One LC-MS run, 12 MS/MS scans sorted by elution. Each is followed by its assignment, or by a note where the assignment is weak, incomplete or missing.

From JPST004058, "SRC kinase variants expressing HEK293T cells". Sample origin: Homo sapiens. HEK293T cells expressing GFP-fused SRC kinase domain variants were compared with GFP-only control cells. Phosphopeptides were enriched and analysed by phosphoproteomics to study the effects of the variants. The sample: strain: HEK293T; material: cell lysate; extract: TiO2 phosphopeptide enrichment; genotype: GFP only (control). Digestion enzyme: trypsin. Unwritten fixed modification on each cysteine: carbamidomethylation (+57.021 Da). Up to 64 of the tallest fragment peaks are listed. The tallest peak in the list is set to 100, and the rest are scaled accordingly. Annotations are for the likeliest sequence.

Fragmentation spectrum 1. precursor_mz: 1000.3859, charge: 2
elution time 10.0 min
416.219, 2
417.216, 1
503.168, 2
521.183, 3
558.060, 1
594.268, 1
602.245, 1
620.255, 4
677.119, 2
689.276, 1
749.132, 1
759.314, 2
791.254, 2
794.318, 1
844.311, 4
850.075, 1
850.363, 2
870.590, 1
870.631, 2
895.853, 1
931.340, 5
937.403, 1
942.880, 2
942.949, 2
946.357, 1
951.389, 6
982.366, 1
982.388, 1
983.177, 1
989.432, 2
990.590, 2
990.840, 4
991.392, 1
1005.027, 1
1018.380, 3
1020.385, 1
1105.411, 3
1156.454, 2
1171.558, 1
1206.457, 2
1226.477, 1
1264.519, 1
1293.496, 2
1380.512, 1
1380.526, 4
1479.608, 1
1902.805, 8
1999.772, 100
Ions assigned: y4 416.219, b6-H2O 503.168, b6 521.183, b7-H2O 602.245, b7 620.255, b8-H2O 689.276, b9 794.318, y8 844.311, y19-H3PO4++ 850.363, y9 931.340, y20++ 942.880, p-H3PO4++ 951.389, b11 982.388, p-H2O++ 991.392, y10 1018.380, y11 1105.411, b13 1156.454, y12 1206.457, y13 1293.496, y14 1380.512, y15 1479.608, p 1999.772
Top candidate: DSGSSSVSSTSSSSSSS(ph)PGDK
Estimated confidence: 0.60
Runners-up: DSGSSSVSSTSSSSSS(ph)SPGDK - 0.15; DSGSSSVSSTSSSSS(ph)SSPGDK - 0.15; DSGSSSVSSTSSSS(ph)SSSPGDK - 0.05
The peaks do not settle the modification site.
Protein: Zinc finger protein 703 (ZNF703, Q9H7S9)

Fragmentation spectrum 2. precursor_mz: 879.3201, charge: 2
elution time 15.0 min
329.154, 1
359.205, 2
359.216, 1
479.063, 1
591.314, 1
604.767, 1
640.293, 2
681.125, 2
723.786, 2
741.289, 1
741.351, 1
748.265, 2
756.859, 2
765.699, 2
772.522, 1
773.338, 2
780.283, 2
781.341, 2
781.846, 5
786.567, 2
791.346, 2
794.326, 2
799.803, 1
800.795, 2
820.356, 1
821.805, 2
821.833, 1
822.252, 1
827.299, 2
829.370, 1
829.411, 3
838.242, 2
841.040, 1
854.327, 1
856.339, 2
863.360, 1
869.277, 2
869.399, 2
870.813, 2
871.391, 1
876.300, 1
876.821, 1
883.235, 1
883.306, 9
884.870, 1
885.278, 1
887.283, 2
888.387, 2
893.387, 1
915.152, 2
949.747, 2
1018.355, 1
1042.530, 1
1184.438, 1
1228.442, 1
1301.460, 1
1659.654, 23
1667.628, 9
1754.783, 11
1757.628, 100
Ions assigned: y12++ 723.786, y7 827.299, p-NH3++ 870.813, b9 1018.355, p 1757.628
Top candidate: S(ph)SGYHYGVSSCEGCK
Estimated confidence: 0.35
Runners-up: SSGYHY(ph)GVSSCEGCK - 0.10; SS(ph)GYHYGVSSCEGCK - 0.05; SSGY(ph)HYGVSSCEGCK - 0.05; other - 0.45
The peaks do not settle the modification site.

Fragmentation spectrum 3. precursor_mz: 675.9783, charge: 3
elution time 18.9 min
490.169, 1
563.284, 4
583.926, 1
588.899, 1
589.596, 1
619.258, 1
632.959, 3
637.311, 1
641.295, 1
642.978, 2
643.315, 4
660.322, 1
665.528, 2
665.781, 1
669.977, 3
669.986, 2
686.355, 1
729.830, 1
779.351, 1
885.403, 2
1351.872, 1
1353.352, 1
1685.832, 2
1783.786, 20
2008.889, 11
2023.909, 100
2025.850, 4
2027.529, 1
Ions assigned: y17+++ 632.959, p-H3PO4+++ 643.315, p-H2O+++ 669.977, y7 686.355, y14++ 779.351, y16-H3PO4 1685.832, y16 1783.786
Top candidate: ELPEAQDRHPS(ph)PSGVGNR
Estimated confidence: 0.60
Runners-up: other - 0.40

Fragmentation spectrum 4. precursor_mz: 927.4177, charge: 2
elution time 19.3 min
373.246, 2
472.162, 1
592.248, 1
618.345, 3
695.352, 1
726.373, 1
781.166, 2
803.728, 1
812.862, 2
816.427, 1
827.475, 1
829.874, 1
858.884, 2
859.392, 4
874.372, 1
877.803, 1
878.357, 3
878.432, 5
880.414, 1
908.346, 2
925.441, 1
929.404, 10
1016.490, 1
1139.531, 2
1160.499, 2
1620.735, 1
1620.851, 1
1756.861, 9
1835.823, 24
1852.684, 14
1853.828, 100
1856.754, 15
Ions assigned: y6 618.345, y18++ 858.884, p-H3PO4++ 878.432, b10 925.441, y9 929.404, y12 1160.499, p 1853.828
Top candidate: HPASLTSSGSSGS(ph)PSSSIK
Estimated confidence: 0.45
Runners-up: HPASLTSSGSS(ph)GSPSSSIK - 0.15; other - 0.40
The peaks do not settle the modification site.

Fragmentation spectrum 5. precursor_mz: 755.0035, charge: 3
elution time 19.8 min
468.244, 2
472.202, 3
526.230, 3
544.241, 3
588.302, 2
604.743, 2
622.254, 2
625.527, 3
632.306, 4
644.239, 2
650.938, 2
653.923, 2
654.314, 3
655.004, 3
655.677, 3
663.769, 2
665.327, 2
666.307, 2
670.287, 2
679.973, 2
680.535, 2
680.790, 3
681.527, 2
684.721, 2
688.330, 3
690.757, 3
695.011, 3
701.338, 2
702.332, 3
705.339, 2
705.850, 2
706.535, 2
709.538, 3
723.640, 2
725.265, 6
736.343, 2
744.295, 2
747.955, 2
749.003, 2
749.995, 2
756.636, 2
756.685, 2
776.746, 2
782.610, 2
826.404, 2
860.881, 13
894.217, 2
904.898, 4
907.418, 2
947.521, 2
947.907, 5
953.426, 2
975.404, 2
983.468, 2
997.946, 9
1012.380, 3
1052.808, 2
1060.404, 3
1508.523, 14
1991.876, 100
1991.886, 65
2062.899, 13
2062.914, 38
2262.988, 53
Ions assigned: y15-H3PO4++ 705.850, p-H2O+++ 749.003, y17++ 860.881, b10-H2O 907.418, y19++ 947.907, y20 1991.876, y21 2062.914, p 2262.988
Top candidate: AEAPSSPDVAPAGKEDS(ph)PSASGR
Estimated confidence: 0.45
Runners-up: AEAPSSPDVAPAGKEDSPS(ph)ASGR - 0.10; AEAPSSPDVAPAGKEDSPSAS(ph)GR - 0.05; other - 0.40
The peaks do not settle the modification site.

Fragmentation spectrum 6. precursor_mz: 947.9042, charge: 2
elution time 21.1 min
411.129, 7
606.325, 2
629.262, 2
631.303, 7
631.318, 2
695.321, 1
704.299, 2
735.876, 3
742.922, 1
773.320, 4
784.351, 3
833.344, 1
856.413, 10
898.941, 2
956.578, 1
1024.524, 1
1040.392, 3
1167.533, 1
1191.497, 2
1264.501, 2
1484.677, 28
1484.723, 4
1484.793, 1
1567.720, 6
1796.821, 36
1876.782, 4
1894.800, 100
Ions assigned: b3 411.129, b6-H3PO4 606.325, y5 631.303, b6 704.299, b7-H3PO4 773.320, y14-H3PO4++ 784.351, y14++ 833.344, y7 856.413, y10 1191.497, b11 1264.501, y13 1484.677, y14-H3PO4 1567.720, p 1894.800
Top candidate: TQT(ph)PPVS(ph)PAPQPTEER
Estimated confidence: 0.90
Protein: Src substrate cortactin (CTTN, Q14247)

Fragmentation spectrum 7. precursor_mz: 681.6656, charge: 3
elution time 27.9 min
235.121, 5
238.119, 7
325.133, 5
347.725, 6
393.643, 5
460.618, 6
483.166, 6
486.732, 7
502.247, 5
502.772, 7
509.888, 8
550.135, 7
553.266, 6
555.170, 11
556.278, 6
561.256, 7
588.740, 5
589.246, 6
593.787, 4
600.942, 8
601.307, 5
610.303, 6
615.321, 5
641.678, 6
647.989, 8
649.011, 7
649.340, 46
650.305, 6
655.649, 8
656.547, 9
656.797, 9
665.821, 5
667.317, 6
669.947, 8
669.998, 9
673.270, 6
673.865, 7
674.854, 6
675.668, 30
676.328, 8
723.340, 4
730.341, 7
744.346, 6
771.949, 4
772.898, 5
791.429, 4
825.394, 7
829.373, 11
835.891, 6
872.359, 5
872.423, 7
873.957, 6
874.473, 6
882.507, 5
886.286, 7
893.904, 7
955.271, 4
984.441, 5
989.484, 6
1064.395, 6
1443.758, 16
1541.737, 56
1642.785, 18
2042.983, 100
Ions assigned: y8-NH3++ 486.732, b5 502.247, internal PPETQ 553.266, p-H3PO4+++ 649.011, y12-H3PO4++ 673.865, p-H2O+++ 675.668, y14-H3PO4++ 772.898, b8 825.394, y15++ 872.423, y16-H3PO4++ 873.957, y8 989.484, y13-H3PO4 1443.758, y13 1541.737, y14 1642.785, p 2042.983
Top candidate: TPTTTPPETQQS(ph)PHLSLK
Estimated confidence: 0.75
Runners-up: TPTTTPPETQQSPHLS(ph)LK - 0.10
The peaks do not settle the modification site.
Protein: Shugoshin 1 (SGO1, Q5FBB7)

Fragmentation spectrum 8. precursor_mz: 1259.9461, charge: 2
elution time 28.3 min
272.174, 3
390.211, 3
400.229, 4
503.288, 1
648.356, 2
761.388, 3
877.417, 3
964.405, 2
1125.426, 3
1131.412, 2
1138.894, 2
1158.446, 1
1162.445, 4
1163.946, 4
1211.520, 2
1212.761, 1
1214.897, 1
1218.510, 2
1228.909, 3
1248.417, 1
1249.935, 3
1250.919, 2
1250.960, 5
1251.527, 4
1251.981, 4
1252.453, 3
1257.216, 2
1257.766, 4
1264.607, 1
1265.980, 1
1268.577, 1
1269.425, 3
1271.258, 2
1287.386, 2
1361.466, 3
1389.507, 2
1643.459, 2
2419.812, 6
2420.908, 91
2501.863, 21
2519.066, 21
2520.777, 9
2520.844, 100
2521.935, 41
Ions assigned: y2 272.174, y3 400.229, y6 761.388, b8 964.405, b9 1131.412, y9 1158.446, p-H2O++ 1250.960, b11 1361.466, b13 1643.459
Top candidate: NESEDNKFS(ph)DDS(ph)DDDFVQPR
Estimated confidence: 0.80
Runners-up: NES(ph)EDNKFSDDS(ph)DDDFVQPR - 0.05
The peaks do not settle the modification site.
Protein: Transcription intermediary factor 1-alpha (TRIM24, O15164)

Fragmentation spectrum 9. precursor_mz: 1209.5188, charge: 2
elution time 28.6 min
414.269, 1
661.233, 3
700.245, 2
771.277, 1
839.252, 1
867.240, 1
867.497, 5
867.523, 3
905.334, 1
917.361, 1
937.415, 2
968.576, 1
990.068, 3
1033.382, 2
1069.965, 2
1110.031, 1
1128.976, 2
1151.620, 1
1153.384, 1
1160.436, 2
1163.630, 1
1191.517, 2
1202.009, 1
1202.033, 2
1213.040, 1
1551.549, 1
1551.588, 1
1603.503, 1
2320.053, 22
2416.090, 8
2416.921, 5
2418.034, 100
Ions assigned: y4 414.269, b6-H2O 700.245, b7-H2O 771.277, y9 867.497, b15 1551.549, p 2418.034
Top candidate: DEEQSEADAGSGPPT(ph)PGPTTLGPK
Estimated confidence: 0.30
Runners-up: DEEQSEADAGS(ph)GPPTPGPTTLGPK - 0.20; DEEQS(ph)EADAGSGPPTPGPTTLGPK - 0.10; other - 0.40
The peaks do not settle the modification site.

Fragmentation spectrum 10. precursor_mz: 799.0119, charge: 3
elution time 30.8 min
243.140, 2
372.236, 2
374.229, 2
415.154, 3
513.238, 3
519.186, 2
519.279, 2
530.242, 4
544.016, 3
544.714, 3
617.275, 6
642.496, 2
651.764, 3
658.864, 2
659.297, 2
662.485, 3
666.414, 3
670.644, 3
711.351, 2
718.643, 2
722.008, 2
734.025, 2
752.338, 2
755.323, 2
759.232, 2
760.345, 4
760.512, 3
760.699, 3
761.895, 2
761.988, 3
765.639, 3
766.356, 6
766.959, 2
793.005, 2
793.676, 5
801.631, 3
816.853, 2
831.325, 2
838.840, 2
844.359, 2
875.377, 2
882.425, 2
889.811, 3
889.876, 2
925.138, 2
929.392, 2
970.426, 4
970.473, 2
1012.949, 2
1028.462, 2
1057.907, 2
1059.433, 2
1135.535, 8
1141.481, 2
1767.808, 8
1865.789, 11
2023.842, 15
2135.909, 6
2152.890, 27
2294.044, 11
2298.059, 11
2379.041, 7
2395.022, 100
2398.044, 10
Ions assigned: y10-H3PO4++ 519.279, b5 530.242, b6 617.275, y11++ 651.764, p-H3PO4+++ 766.356, p-H2O+++ 793.005, b15++ 844.359, b8-H2O 875.377, y15++ 889.876, y10 1135.535, y20++ 1141.481, y16-H3PO4 1767.808, y16 1865.789, y18 2023.842, y19 2152.890, p 2395.022
Top candidate: LEESASFESLS(ph)PSSRPAS(ph)PTR
Estimated confidence: 0.70
Runners-up: LEESASFESLS(ph)PSSRPASPT(ph)R - 0.10; other - 0.20
The peaks do not settle the modification site.

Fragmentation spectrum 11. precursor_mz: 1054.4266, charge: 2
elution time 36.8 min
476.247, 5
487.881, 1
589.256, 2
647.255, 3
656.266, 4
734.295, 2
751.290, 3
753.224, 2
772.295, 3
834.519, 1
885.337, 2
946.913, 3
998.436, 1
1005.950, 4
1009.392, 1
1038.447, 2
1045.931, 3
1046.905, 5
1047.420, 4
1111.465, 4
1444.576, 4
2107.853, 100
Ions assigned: y6 656.266, y8 885.337, y9 998.436, b9 1009.392, p-NH3++ 1045.931, y13 1444.576, p 2107.853
Top candidate: CGEGLFSEETLNDTSGS(ph)PK
Estimated confidence: 0.65
Runners-up: CGEGLFSEETLNDTS(ph)GSPK - 0.15; CGEGLFSEETLNDT(ph)SGSPK - 0.10
The peaks do not settle the modification site.
Protein: Methylcytosine dioxygenase TET1 (TET1, Q8NFU7)

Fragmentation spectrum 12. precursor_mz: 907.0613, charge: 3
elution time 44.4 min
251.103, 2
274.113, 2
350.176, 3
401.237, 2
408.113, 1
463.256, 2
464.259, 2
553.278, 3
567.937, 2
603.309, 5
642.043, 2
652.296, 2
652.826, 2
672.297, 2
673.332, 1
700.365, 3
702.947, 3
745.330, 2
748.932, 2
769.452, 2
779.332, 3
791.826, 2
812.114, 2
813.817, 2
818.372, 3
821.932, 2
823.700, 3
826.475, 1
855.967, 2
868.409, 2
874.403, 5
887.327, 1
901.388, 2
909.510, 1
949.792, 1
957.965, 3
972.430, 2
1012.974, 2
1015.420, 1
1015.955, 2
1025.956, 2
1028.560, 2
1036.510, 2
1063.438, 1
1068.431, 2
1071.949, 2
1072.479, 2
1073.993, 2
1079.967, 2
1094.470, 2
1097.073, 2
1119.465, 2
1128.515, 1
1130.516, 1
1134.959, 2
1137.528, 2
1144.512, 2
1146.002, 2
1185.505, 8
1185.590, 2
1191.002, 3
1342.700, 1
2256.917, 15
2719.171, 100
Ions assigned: b2 251.103, b3 350.176, b4 463.256, y10-H3PO4++ 553.278, b6-H2O 673.332, y14++ 818.372, y21+++ 823.700, p-H3PO4+++ 874.403, p-NH3+++ 901.388, y9 1036.510, y18-NH3++ 1063.438, y18++ 1071.949, y19-H3PO4++ 1079.967, b20-H3PO4++ 1146.002, y20++ 1185.505, y19 2256.917, p 2719.171
Top candidate: YSVLNNDDYFADVS(ph)PLRATS(ph)PSK
Estimated confidence: 0.70
Runners-up: YSVLNNDDYFADVS(ph)PLRAT(ph)SPSK - 0.10; YSVLNNDDYFADVS(ph)PLRATSPS(ph)K - 0.10; other - 0.10
The peaks do not settle the modification site.
Protein: Lysine-rich nucleolar protein 1 (KNOP1, Q1ED39)